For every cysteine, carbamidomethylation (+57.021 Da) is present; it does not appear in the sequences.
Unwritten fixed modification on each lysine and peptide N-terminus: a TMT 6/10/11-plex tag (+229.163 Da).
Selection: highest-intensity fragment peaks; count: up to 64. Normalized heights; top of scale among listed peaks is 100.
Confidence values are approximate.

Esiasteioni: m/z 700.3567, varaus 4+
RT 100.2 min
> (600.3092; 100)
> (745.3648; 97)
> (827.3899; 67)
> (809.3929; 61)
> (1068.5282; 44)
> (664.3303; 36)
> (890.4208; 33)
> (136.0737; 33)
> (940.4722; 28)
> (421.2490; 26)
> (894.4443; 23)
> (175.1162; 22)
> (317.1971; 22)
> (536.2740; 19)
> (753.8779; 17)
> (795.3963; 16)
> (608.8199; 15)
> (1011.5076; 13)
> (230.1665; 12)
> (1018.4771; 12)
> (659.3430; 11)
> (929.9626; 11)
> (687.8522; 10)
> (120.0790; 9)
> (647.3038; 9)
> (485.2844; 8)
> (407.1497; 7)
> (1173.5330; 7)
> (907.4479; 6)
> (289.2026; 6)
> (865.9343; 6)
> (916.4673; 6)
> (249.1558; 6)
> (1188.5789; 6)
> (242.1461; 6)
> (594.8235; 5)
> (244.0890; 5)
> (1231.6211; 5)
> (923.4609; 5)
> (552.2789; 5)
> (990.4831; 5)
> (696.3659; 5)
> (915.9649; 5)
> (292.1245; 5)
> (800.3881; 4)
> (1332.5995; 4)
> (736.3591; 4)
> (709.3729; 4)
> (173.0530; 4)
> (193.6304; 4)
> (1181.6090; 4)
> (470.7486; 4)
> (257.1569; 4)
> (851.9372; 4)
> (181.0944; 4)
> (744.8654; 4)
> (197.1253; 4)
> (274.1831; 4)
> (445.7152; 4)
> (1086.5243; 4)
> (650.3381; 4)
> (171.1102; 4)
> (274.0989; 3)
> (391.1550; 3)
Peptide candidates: {"SPADPSRYITGDQLGALYQDFVR": 0.99}
Calculated mass: 2797.4238 Da; Mass error: -9.3 ppm; Matched intensity: 82%; Cleavages seen: 19 of 22; Protein: Gamma-enolase (Eno2, P17183); Location: 263-285; Protein's organism: Mus musculus; Precursor neutral mass: 2797.398 Da
Explained peaks: imm F 120.0790, imm Y 136.0737, int LG 171.1102, int GD 173.0530, y1 175.1162, tag ion 230.1665, int QL 242.1461, int DQ 244.0890, y2-NH3 257.1569, int TGD 274.0989, y2 274.1831, a1 289.2026, int YQ 292.1245, b1 317.1971, int QDF 391.1550, int YQD 407.1497, y3 421.2490, b7++ 470.7486, b3 485.2844, y4 536.2740, b8++ 552.2789, b4 600.3092, b9++ 608.8199, y5-NH3 647.3038, b10-H2O++ 650.3381, b10++ 659.3430, y5 664.3303, b11++ 687.8522, b12-H2O++ 736.3591, b12++ 745.3648, b13-H2O++ 800.3881, b13++ 809.3929, y6 827.3899, b14++ 865.9343, b15++ 894.4443, b7-NH3 923.4609, b16++ 929.9626, y7 940.4722, y8 1011.5076, y9 1068.5282, b8-NH3 1086.5243, y10 1181.6090

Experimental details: Species sampled: Mus musculus. Protease used: trypsin. The spectra come from Orbitrap Exploris 240, and fragmentation was by HCD.